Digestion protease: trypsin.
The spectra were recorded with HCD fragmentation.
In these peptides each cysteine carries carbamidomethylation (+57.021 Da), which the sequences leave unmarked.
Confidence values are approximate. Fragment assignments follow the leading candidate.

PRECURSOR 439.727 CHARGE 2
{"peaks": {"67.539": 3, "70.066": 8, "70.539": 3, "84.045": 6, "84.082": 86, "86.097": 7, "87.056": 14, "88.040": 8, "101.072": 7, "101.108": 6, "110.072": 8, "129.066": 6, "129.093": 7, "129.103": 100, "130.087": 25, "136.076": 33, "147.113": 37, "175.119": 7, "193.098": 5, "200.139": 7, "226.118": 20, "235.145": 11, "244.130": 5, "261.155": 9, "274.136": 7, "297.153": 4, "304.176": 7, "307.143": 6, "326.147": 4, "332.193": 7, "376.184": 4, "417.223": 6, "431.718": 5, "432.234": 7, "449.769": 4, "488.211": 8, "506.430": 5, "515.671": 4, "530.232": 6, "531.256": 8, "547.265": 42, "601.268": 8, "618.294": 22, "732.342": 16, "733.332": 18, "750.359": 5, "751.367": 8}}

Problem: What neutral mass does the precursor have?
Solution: 877.439 Da, i.e. (m/z − 1.00728) × 2.

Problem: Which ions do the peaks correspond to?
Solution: 147.113 (y1 +K) | 261.155 (y2 +N) | 332.193 (y3 +A) | 304.176 (b2 +RF) | 432.234 (b3 +Q) | 547.265 (b4 +D) | 274.136 (b4^2+) | 618.294 (b5 +A) | 732.342 (b6 +N) | 129.103 (y1-18) | 130.087 (y1-17) | 244.130 (y2-17) | 530.232 (b4-17) | 601.268 (b5-17) | 84.045 (Imm-Q-17) | 84.082 (Imm-K-17) | 87.056 (Imm-N) | 88.040 (Imm-D) | 101.072 (Imm-Q) | 101.108 (Imm-K)

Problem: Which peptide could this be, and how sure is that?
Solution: RFQDANK
ID confidence: 90%

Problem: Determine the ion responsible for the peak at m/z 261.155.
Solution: The ion observed at m/z 261.155 is y2. It represents the last 2 residues (NK), charge 1+.

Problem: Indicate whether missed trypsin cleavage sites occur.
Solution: 1 skipped, after R1.